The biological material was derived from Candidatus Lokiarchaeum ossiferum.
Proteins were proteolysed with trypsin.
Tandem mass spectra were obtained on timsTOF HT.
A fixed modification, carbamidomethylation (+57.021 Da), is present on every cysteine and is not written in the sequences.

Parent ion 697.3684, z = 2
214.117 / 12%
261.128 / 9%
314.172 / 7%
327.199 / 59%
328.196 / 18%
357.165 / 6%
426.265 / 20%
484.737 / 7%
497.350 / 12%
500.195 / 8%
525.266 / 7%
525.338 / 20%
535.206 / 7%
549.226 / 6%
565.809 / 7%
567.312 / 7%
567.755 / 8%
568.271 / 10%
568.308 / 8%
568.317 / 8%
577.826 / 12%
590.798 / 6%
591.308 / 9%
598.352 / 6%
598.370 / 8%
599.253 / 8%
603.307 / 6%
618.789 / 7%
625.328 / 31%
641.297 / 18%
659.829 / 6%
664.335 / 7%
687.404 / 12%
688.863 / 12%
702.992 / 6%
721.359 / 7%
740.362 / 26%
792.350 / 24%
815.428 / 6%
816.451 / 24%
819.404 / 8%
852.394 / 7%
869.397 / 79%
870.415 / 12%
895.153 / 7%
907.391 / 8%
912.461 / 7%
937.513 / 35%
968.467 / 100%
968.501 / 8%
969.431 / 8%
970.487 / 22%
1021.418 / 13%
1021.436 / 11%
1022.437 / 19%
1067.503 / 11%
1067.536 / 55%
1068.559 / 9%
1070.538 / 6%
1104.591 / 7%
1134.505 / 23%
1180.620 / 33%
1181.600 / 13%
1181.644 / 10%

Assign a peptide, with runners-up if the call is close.
NVLVVEDGPTLTH
Confidence: high

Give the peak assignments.
214.117 b2 | 327.199 b3 | 426.265 b4 | 484.737 y9^2+ | 525.266 y10-H2O^2+ | 525.338 b5 | 568.308 y5 | 625.328 y6 | 740.362 y7 | 869.397 y8 | 968.467 y9 | 1067.536 y10 | 1180.620 y11

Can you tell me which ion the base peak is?
Ion y9 is the peak at m/z 968.467: the last 9 residues (VEDGPTLTH), charge 1+.

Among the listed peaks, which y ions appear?
y5, y6, y7, y8, y9, y10 and y11.